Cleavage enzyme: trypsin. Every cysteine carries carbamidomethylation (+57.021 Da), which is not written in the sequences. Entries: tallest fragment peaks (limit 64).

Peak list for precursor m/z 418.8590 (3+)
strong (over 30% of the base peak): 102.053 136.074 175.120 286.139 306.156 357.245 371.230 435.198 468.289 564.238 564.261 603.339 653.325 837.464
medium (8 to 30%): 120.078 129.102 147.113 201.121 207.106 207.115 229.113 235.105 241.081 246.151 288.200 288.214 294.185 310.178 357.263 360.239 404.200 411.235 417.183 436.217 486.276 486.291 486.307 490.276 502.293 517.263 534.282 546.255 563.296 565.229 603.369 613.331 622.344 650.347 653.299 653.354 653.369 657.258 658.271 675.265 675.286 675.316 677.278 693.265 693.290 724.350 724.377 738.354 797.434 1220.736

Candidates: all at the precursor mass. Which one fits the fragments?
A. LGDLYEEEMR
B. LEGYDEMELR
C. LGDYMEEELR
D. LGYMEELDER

A; LGDLYEEEMR.

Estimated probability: 99%
Fragment matches:
286.139  b3
564.238  y4
136.074  imm Y
435.198  y3
175.120  y1
306.156  y2
675.286  y5-H2O
693.290  y5
417.183  y3-H2O